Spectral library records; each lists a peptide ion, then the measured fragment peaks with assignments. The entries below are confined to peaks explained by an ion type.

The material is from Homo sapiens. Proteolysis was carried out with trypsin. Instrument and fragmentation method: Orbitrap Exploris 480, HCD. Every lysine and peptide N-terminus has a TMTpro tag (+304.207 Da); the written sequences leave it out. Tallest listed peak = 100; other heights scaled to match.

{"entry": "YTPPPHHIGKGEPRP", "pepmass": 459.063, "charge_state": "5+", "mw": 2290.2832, "ions": [[110.07, 100, "immonium H"], [112.09, 9, "immonium R-NH3"], [116.07, 8, "y_1"], [136.08, 47, "immonium Y"], [195.11, 6, "int PP"], [207.12, 6, "int PH-CO"], [235.12, 26, "int PH"], [254.16, 7, "y_2-H2O"], [255.15, 9, "y_2-NH3"], [272.17, 10, "y_2"], [275.13, 8, "int HH"], [305.21, 59, "tag ion"], [369.22, 42, "y_3"], [372.18, 7, "int PHH"], [432.26, 6, "y_9^3"], [440.28, 25, "a_1"], [468.28, 64, "b_1"], [469.23, 5, "int PPHH"], [477.94, 6, "y_10^3"], [478.28, 6, "y_10^3 isotope"], [522.81, 17, "y_7^2"], [542.64, 9, "y_12^3"], [551.31, 9, "b_2-H2O"], [569.33, 24, "b_2"], [579.35, 16, "y_8^2"], [647.88, 25, "y_9^2"], [676.40, 7, "int GKGE"], [716.41, 7, "y_10^2"], [764.94, 7, "y_11^2"]]}
Estimated confidence: 0.99